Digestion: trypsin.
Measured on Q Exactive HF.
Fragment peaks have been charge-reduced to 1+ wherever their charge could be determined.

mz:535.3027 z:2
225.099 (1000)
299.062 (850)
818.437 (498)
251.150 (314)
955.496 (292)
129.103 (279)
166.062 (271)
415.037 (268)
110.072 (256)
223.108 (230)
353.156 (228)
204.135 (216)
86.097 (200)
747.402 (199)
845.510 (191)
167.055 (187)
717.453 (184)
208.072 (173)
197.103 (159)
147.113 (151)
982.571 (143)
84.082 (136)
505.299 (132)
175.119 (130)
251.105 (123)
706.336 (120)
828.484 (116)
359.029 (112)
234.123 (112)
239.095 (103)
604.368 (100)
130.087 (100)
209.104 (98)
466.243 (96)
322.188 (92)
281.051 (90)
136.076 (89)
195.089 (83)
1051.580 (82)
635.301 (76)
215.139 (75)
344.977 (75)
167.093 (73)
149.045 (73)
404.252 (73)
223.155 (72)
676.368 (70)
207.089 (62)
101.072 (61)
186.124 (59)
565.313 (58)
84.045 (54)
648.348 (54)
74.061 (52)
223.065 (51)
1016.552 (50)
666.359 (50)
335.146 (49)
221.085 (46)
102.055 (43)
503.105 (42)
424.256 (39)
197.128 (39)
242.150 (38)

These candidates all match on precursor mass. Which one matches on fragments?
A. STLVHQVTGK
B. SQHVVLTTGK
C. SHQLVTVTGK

Option C.

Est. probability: 99%
Fragment annotation: {"225.099": "b2", "129.103": "y1-H2O", "110.072": "immonium H", "353.156": "b3", "204.135": "y2", "86.097": "immonium L/I", "845.510": "y8", "717.453": "y7", "197.103": "a2", "147.113": "y1", "982.571": "y9", "84.082": "immonium K-NH3", "505.299": "y5", "828.484": "y8-NH3", "604.368": "y6", "130.087": "y1-NH3", "466.243": "b4", "404.252": "y4", "207.089": "b2-H2O", "101.072": "immonium Q", "186.124": "y2-H2O", "565.313": "b5", "84.045": "immonium Q-NH3", "648.348": "b6-H2O", "74.061": "immonium T", "666.359": "b6", "335.146": "b3-H2O"}